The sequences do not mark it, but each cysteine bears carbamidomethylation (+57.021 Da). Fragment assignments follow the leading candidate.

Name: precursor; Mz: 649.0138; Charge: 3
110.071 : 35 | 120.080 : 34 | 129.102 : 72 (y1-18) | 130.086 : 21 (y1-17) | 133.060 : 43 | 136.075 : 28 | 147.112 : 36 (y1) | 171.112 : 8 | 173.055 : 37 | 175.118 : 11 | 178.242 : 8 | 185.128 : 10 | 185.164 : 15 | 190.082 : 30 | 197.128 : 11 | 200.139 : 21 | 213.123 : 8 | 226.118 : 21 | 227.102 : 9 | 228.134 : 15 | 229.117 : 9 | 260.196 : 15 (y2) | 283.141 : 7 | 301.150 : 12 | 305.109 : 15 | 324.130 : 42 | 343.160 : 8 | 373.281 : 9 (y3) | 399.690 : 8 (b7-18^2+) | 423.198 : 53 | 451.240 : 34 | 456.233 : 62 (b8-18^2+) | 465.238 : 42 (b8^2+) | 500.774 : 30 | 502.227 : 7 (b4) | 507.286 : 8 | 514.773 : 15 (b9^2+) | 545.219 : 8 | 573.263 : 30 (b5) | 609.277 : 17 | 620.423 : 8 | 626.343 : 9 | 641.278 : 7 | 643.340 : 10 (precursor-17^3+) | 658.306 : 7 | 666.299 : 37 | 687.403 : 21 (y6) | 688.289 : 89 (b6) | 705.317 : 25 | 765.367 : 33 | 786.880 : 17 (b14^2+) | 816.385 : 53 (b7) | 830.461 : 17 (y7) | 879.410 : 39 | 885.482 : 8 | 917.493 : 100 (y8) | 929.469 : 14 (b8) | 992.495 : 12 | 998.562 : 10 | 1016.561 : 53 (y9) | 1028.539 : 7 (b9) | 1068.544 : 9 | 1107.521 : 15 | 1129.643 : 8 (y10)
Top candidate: DRETADKLVSE[Methyl]ANELIK (90%)
Mods: methylation on E11 | Bond coverage: 11 of 16 | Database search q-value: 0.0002 | Precursor neutral mass: 1944.020 Da

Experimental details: This one is from Prevotella intermedia ATCC 25611 = DSM 20706. Recorded for this sample: strain: ATCC 25611; medium: brain-heart infusion and tryptic soy broth with hemin, vitamin K and cysteine; time: 24 h growth. The digestion used trypsin. Run on Orbitrap Fusion Lumos.